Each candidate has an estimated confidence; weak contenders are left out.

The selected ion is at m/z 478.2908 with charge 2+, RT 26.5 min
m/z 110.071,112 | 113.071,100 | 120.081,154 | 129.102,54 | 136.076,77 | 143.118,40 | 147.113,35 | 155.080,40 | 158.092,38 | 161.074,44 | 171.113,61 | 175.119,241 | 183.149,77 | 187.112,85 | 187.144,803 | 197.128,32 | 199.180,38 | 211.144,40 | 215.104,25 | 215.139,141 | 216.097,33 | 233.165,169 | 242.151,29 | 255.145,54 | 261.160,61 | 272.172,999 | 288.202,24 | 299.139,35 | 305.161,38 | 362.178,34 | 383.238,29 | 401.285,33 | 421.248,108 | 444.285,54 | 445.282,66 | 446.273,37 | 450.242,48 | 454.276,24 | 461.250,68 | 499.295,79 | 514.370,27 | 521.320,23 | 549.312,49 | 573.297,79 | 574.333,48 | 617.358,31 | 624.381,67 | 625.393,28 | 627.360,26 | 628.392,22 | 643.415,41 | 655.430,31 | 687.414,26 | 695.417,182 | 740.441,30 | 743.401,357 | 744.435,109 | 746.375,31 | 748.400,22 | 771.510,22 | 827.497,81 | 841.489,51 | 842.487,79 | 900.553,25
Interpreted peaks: 110.071 is H immonium | 120.081 is F immonium | 129.102 is y1-18 | 147.113 is y1 | 233.165 is a2 | 261.160 is b2 | 383.238 is y3 | 454.276 is y4 | 624.381 is y6 | 695.417 is y7 | 842.487 is y8
Candidate: LFAGLAHVK
Confidence in the match: near certain, 99%
Alternatives: nothing close
PTMs: none
Bonds covered: 6 of 8
Organism: Bos taurus
Residues the ladder does not order: G4-L5, H7-V8
Likely interfering peptide: GMTNEEKEILIR (3+), giving 175.119 is y1 | 288.202 is y2 | 401.285 is y3 | 514.370 is y4 | 643.415 is y5 | 771.510 is y6 | 900.553 is y7

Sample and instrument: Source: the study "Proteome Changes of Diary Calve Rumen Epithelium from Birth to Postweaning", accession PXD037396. Species of origin: Bos taurus. Conditions of this sample: strain: Holstein; material: rumen epithelium. Proteins were digested with trypsin. MS instrument: Q Exactive HF | fragmentation: HCD.